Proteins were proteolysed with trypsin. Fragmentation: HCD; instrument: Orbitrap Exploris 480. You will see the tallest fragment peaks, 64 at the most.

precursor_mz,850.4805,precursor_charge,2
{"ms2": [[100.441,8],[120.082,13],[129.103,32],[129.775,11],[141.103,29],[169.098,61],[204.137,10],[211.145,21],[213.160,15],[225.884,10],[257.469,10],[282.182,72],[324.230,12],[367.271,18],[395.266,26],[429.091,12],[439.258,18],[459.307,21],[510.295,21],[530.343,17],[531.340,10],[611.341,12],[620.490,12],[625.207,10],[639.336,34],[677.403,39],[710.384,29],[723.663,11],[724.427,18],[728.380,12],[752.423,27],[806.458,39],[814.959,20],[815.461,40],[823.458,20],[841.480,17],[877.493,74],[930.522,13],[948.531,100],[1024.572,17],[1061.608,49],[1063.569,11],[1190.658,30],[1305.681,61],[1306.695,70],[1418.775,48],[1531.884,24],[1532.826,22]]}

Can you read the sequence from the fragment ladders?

The neutral mass calculated from the precursor m/z 850.4805 and charge 2+ is 1698.946 Da.

y series read C-terminus first; origin at water plus a proton (19.018):
y? 459.307: +440.289 = an unread stretch
y? 530.343: +71.036 = A
y? 677.403: +147.060 = F
y? 806.458: +129.055 = E
y? 877.493: +71.035 = A
y? 948.531: +71.038 = A
y? 1061.608: +113.077 = L/I
y? 1190.658: +129.050 = E
y? 1305.681: +115.023 = D
y? 1418.775: +113.094 = L/I
Taking the last y ion from MH+ leaves 281.18 = an unread stretch

b ladder as read from the N-terminus, with a proton (1.007) as the base:
b2 169.098: +168.091 = a mass that would fit A + P
b3 282.182: +113.084 = L/I
b4 395.266: +113.084 = L/I
b5 510.295: +115.029 = D
b6 639.336: +129.041 = E
b7 752.423: +113.087 = L/I
b8 823.458: +71.035 = A

These steps get as far as [168.091 Da]LLDELAAEFA[440.289 Da], leaving the gaps open. I and L are not distinguished.

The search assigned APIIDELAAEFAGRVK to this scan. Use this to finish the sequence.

168.091 Da is AP, whose residues add up to 168.090.
440.289 Da is GRVK, whose residues add up to 440.286.
Whole peptide: calculated 1698.930 Da, measured 1698.946.

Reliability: near certain
Ions assigned: 120.082 Imm-F, 129.103 y1-H2O, 141.103 a2, 169.098 b2, 211.145 PI internal, 282.182 b3, 324.230 PII internal, 367.271 a4, 395.266 b4, 439.258 PIID internal, 459.307 y4, 510.295 b5, 530.343 y5, 611.341 a6, 639.336 b6, 677.403 y6, 724.427 a7, 752.423 b7, 806.458 y7, 814.959 y15²⁺, 823.458 b8, 841.480 precursor-H2O²⁺, 877.493 y8, 930.522 y9-H2O, 948.531 y9, 1061.608 y10, 1190.658 y11, 1305.681 y12, 1306.695 y12 M+1, 1418.775 y13